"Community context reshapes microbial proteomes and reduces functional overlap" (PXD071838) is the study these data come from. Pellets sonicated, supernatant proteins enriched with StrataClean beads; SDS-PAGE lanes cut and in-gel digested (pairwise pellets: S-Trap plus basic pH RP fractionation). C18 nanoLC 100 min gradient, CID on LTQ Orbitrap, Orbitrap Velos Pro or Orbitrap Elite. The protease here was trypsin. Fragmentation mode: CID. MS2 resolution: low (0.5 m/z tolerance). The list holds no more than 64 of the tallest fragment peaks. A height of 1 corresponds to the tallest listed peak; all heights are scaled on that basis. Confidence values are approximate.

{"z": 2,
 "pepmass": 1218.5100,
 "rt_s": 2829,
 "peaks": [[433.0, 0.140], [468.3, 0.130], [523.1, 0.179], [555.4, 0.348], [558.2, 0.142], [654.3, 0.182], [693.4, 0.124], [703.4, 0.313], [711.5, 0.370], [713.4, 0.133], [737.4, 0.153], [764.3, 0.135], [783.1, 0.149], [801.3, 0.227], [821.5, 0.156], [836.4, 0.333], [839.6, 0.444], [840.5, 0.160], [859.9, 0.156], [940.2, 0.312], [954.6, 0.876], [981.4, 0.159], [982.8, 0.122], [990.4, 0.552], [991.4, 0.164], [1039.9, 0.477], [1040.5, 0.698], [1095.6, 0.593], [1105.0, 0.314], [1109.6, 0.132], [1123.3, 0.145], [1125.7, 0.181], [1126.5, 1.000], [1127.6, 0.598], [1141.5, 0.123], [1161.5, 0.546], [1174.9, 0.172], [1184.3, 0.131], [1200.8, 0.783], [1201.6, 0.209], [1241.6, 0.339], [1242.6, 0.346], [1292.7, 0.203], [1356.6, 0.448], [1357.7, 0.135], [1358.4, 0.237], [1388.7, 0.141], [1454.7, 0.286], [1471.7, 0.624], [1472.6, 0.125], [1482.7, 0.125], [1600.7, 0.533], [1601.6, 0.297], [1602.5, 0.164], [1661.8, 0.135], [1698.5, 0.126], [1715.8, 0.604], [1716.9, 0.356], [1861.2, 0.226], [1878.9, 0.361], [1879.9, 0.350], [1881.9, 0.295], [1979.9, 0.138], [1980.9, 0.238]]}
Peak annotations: 468.3 is y4, 555.4 is y5, 654.3 is y6, 693.4 is a6 or y7-H2O, 703.4 is b6-H2O, 711.5 is y7, 821.5 is y8-H2O, 836.4 is b7, 839.6 is y8, 840.5 is y8+i, 940.2 is y17^2, 954.6 is y9, 990.4 is y18^2, 1039.9 is y19^2, 1109.6 is y11-NH3, 1126.5 is y11, 1127.6 is y11+i, 1161.5 is y21^2, 1241.6 is y12, 1356.6 is y13, 1357.7 is y13+i, 1471.7 is y14, 1472.6 is y14+i, 1482.7 is b13, 1600.7 is y15, 1601.6 is y15+i, 1715.8 is y16, 1716.9 is y16+i, 1878.9 is y17, 1879.9 is y17+i, 1881.9 is b17, 1979.9 is y18
Best match: DIEVTYDEDDDGDDKGVSGTYK
Chance of being right: 99%
Modified residues: none | Chemical formula: C101H150N24O46 | Calculated monoisotopic mass: 2435.0136 Da | Precursor mass error: -3.3 ppm | Matched intensity: 62% | Protein: Ig-like domain (Group 3) (SAMN02745229_03264, A0A1M6C3D4) | Location: 442-463 | Neutral mass: 2435.005 Da